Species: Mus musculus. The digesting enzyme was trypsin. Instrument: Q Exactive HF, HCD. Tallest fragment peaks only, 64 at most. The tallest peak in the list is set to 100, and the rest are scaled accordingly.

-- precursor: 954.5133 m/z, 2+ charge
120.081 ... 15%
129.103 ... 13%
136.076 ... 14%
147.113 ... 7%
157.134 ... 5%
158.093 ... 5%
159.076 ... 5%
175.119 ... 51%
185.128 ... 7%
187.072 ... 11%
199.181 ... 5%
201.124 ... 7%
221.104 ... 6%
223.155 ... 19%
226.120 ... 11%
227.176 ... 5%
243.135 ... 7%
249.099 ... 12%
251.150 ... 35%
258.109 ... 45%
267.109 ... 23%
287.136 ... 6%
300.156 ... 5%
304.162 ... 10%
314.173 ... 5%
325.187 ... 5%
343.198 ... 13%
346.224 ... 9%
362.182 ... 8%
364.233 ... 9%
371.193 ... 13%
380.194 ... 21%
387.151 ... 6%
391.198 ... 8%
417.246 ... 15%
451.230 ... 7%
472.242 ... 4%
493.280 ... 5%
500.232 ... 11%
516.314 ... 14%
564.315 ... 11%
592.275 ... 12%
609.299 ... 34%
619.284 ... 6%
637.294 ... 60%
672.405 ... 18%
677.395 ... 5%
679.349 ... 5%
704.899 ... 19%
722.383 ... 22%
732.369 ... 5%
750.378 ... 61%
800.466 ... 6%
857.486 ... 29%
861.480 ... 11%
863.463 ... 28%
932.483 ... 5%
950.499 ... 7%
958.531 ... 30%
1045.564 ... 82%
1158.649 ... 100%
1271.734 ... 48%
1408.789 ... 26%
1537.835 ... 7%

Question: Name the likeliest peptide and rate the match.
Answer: ADALEHLLSTGQGVVLER (99%)

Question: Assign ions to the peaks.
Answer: 175.119 y1+ | 304.162 y2+ | 417.246 y3+ | 516.314 y4+ | 672.405 y6+ | 800.466 y7+ | 857.486 y8+ | 958.531 y9+ | 1045.564 y10+ | 1158.649 y11+ | 1271.734 y12+ | 1408.789 y13+ | 704.899 y13++ | 1537.835 y14+ | 861.480 y16++ | 187.072 b2+ | 258.109 b3+ | 371.193 b4+ | 500.232 b5+ | 637.294 b6+ | 750.378 b7+ | 863.463 b8+ | 950.499 b9+ | 158.093 y1-NH3+ | 287.136 y2-NH3+ | 619.284 b6-H2O+ | 732.369 b7-H2O+ | 932.483 b9-H2O+ | 159.076 a2+ | 343.198 a4+ | 472.242 a5+ | 609.299 a6+ | 722.383 a7+ | 157.134 AL-CO internal | 185.128 AL internal | 199.181 LL-CO internal | 201.124 LS internal | 223.155 HL-CO internal | 227.176 LL internal | 243.135 LE internal | 249.099 EH-H2O internal | 251.150 HL internal | 267.109 EH internal | 300.156 DAL internal | 314.173 ALE internal | 362.182 LEH-H2O internal | 364.233 HLL internal | 380.194 LEH internal | 451.230 ALEH internal | 493.280 LEHL internal

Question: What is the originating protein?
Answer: NADH dehydrogenase [ubiquinone] 1 alpha subcomplex subunit 10, mitochondrial (Ndufa10, Q99LC3), residues 144 to 161.

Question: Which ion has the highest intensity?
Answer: That peak, m/z 1158.649, is y11+: the last 11 residues (LSTGQGVVLER), charge 1+.